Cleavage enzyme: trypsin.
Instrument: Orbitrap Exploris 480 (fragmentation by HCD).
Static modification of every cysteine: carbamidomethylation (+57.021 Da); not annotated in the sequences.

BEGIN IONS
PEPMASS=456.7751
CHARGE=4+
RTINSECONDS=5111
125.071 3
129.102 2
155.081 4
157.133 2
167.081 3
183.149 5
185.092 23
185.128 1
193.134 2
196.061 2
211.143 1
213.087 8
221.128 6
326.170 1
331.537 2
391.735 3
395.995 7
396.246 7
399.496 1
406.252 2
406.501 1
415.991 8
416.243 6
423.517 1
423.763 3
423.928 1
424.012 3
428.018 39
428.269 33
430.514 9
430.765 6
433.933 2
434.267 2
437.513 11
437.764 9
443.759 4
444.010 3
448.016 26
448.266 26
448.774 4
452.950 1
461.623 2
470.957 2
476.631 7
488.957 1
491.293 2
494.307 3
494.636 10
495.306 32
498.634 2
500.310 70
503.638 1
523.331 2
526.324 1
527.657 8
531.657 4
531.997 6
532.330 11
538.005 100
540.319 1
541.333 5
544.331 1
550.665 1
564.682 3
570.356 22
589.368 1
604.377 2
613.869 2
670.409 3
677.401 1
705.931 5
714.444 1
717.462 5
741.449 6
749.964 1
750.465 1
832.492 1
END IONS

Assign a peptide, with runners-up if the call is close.
DPLAALRVRDILSRTK [0.99]

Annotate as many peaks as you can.
y4 (491.293), y5 (604.377), y6 (717.462), y7 (832.492), y9^2 (544.331), y11^3 (452.950), y12^2 (714.444), y12^3 (476.631), y13^2 (749.964), y13^3 (500.310), y14^3 (538.005), y15^3 (570.356), y15^4 (428.018), b2 (213.087), b3 (326.170), b9^3 (331.537), y1-H2O (129.102), y10-NH3^2 (613.869), y11-NH3^2 (670.409), y12-NH3^2 (705.931), y13-NH3^2 (741.449), a2 (185.092), LA-CO internal (157.133), PL-CO internal (183.149), LA internal (185.128), PL internal (211.143), y15^4 M+1 (428.269), y13^2 M+1 (750.465)